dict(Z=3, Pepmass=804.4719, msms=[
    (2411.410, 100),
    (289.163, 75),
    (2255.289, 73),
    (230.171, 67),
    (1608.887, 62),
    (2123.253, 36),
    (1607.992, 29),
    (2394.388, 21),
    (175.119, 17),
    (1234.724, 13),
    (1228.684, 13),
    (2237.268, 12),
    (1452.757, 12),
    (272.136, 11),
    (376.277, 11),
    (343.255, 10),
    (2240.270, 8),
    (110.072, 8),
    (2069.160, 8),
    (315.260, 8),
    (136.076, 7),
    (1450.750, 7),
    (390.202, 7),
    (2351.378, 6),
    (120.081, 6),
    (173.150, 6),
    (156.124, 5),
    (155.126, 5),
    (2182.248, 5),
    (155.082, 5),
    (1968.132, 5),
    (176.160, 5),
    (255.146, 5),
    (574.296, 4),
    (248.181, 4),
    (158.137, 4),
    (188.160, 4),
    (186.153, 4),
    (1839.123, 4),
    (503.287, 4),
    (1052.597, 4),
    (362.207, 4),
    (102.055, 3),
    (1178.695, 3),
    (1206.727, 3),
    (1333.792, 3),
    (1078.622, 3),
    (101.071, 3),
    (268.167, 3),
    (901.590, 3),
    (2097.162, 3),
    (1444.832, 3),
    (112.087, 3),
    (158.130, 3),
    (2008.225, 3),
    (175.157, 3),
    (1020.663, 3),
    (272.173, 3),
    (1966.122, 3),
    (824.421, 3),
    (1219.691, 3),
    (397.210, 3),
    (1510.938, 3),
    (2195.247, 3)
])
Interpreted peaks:
175.119	y1
289.163	y2
574.296	y5
1078.622	y7
2069.160	y15
343.255	b1
901.590	b5
1234.724	b8
1333.792	b9
2008.225	b13
2123.253	b14
272.136	y2-NH3
315.260	a1
1206.727	a8
2411.410	parent
102.055	immonium E
112.087	immonium R-NH3
120.081	immonium F
230.171	whole tag
Assignment: [+229.1629]-IGK[+229.1629]GSFGEVFK[+229.1629]GIDNR
Estimated probability: 0.99
Theoretical neutral mass: 2410.3941 Da; Error: -0.1 ppm; Explained intensity: 49%; Bonds covered: 8 of 15; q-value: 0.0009; Precursor neutral mass: 2410.394 Da

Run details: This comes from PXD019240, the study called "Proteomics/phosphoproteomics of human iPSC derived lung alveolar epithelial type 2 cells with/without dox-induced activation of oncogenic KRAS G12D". The sample was prepared from Homo sapiens. Recorded for this sample: strain: iPSC line with NKX2-1 GFP and SFTPC tdTomato reporters; material: iPSC-derived alveolar epithelial type 2 cells; genotype: doxycycline-inducible KRAS G12D in AAVS1; extract: whole proteome; tmt mix: doxycycline vs vehicle. Digestion was done with trypsin. Analysis was carried out on Q Exactive HF-X. The software merged each recognised isotope cluster into one peak at charge 1.